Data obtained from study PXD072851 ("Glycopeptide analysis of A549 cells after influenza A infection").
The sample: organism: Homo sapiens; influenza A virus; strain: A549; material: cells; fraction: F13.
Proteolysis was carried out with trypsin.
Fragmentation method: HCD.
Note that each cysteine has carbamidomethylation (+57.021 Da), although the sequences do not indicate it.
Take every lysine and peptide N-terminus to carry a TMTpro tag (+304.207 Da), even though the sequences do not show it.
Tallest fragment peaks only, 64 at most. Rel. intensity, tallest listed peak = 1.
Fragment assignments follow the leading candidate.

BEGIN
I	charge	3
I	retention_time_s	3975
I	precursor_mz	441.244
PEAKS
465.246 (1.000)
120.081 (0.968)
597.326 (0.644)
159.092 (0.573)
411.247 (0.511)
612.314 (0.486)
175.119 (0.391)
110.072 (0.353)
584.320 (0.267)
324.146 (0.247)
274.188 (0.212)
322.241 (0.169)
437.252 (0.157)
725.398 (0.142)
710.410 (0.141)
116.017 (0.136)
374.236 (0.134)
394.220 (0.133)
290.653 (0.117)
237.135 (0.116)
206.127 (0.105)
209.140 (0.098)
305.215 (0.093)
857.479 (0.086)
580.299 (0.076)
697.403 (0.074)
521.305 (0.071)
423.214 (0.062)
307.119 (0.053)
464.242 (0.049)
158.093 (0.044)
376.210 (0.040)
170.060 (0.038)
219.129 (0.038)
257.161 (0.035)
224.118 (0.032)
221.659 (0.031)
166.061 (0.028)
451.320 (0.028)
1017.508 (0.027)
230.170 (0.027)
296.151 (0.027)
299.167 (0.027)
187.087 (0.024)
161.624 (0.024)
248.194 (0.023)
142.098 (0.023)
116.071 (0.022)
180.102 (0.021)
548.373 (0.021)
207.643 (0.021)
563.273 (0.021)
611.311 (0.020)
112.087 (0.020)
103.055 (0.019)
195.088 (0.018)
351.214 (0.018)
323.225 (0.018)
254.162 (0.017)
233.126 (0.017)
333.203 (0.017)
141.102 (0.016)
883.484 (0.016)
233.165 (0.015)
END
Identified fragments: b1 at 465.246 | Imm-F at 120.081 | y4 at 597.326 | Imm-W at 159.092 | y3 at 411.247 | b2 at 612.314 | y1 at 175.119 | Imm-H at 110.072 | a2 at 584.320 | int. WH at 324.146 | y2 at 274.188 | a1 at 437.252 | b3 at 725.398 | y5 at 710.410 | y3-17 at 394.220 | y4-17^2 at 290.653 | int. HV at 237.135 | y3^2 at 206.127 | int. HV-28 at 209.140 | tag ion at 305.215 | y6 at 857.479 | y4-17 at 580.299 | a3 at 697.403 | int. WHV at 423.214 | y1-17 at 158.093 | y2-17 at 257.161 | int. WH-28 at 296.151 | y4^2 at 299.167 | Imm-R-17 at 112.087
ID: CFLWHVR (confidence 0.70) or CFIWHVR (confidence 0.25)
Measured neutral mass: 1320.710 Da